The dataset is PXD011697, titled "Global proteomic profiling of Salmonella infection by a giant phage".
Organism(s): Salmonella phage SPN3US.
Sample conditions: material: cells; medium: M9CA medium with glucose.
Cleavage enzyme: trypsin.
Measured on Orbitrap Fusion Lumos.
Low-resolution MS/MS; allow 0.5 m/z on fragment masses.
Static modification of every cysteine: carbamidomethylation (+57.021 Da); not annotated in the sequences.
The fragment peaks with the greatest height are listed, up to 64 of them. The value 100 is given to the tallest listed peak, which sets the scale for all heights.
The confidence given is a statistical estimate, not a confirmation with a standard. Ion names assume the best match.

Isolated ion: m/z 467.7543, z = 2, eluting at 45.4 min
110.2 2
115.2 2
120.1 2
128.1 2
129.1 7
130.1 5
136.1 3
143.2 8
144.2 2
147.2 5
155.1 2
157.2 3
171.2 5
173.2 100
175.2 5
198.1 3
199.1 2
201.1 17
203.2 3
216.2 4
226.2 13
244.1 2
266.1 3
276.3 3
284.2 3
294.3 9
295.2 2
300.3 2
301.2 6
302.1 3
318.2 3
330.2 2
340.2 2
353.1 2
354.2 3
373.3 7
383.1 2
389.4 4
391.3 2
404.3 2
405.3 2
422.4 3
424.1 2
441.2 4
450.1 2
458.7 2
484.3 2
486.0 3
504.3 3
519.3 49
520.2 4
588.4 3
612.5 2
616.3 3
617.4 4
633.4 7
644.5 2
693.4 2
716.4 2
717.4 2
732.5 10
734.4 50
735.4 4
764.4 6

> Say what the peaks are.
173.2: a2, 734.4: y6, 519.3: y4, 201.1: b2, 294.3: y2, 633.4: y5, 129.1: y1-H2O, 147.2: y1, 520.2: y4 iso1, 735.4: y6 iso1, 302.1: b3, 616.3: y5-NH3, 284.2: b3-H2O, 422.4: y3

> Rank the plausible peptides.
1) SITNPQFK	almost certain, 99%

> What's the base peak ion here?
Ion: a2. m/z: 173.2. Corresponds to the first 2 residues (SI), charge 1+, minus CO.

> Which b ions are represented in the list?
b2 and b3.